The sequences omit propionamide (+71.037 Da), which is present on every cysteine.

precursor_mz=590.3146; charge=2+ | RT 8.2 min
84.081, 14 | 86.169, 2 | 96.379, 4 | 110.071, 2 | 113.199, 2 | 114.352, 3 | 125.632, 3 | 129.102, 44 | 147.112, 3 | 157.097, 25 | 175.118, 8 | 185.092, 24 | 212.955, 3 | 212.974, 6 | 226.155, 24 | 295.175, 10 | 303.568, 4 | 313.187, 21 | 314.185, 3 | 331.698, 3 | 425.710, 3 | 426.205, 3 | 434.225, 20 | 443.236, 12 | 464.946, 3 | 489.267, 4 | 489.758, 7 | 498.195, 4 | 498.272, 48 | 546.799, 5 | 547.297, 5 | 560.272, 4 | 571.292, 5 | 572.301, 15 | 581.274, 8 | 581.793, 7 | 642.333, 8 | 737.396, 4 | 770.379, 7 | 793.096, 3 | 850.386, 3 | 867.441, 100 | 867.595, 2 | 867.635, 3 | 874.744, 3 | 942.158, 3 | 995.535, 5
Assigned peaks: Imm-K-NH3 at 84.081 | a2 at 157.097 | y1 at 175.118 | b2 at 185.092 | PK internal at 226.155 | b3-H2O at 295.175 | b3 at 313.187 | y8-NH3^2 at 425.710 | y4-NH3 at 426.205 | y8^2 at 434.225 | y4 at 443.236 | y9-NH3^2 at 489.758 | y9^2 at 498.272 | y10^2 at 546.799 | y10^2 13C at 547.297 | y5 at 571.292 | y6 at 642.333 | b7 at 737.396 | y8 at 867.441 | y9 at 995.535
Call: SPKPQAQPGNR
How sure: high, 99%
Not ruled out: n/a
Mods: none
Chemical formula: C49H82N18O16
Calculated mass: 1178.6156 Da
Error: -0.8 ppm
Protein: Ferrochelatase, mitochondrial (FECH, P22600)
Observed mass: 1178.615 Da
Order not shown by the fragments: P4-Q5, P8-N10

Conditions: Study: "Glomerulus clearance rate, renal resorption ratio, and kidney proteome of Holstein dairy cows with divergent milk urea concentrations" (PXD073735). Source organism: Bos taurus. The sample: strain: German Holstein; material: kidney cortex and medulla; medium: total mixed ration, 15% crude protein. The proteins underwent trypsin digestion. Instrument for these spectra: Q Exactive HF.